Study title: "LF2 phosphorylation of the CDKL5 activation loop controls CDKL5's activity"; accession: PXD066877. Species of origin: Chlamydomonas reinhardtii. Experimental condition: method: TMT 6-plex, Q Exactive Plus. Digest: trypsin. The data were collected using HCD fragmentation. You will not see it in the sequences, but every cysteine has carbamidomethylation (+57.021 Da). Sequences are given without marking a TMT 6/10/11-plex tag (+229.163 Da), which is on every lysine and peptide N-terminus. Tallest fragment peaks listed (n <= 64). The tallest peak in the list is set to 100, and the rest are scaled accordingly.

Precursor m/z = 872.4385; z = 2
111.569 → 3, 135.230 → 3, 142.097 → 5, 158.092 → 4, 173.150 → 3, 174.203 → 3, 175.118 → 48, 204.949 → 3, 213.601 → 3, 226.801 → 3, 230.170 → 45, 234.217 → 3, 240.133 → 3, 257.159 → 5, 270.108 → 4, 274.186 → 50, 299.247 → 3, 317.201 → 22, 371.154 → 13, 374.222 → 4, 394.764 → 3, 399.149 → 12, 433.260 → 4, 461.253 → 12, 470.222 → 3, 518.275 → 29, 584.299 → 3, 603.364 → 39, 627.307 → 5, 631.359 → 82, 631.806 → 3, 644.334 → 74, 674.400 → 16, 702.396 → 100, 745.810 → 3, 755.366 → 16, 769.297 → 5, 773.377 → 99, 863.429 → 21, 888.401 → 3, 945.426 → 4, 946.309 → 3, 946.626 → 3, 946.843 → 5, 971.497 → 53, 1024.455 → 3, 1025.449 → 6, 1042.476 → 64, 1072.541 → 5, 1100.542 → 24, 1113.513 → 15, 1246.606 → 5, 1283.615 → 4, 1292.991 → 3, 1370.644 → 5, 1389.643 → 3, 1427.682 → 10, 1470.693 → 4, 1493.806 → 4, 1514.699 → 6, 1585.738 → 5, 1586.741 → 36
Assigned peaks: 175.118 = y1 +R, 274.186 = y2 +V, 644.334 = y6, 773.377 = y7 +E, 888.401 = y8 +D, 945.426 = y9 +G, 1042.476 = y10 +P, 1113.513 = y11 +A, 1283.615 = y13 +GL, 1370.644 = y14 +S, 1427.682 = y15 +G, 317.201 = b1 +S, 374.222 = b2 +G, 461.253 = b3 +S, 518.275 = b4 +G, 631.359 = b5 +L, 702.396 = b6 +A, 971.497 = b9 +PGD, 1100.542 = b10 +E, 1470.693 = b14, 158.092 = y1-NH3, 257.159 = y2-NH3, 627.307 = y6-NH3, 755.366 = y7-H2O, 1025.449 = y10-NH3, 433.260 = a3, 603.364 = a5, 674.400 = a6, 1072.541 = a10, 863.429 = p-H2O²⁺, 270.108 = int(PGD), 371.154 = int(EPSG), 399.149 = int(PGDE), 470.222 = int(PSGEV), 230.170 = intact tag
Suggested sequence: SGSGLAPGDEPSGEVR
Estimated confidence: almost certain
Lower-ranked matches: none
Error: -0.8 ppm; Matched intensity: 88%; Bonds covered: 12 of 15; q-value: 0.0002; From protein: Uncharacterized protein (CHLRE_01g019900v5, A0A2K3E5Z8); Position in protein: 272-287; Species: Chlamydomonas reinhardtii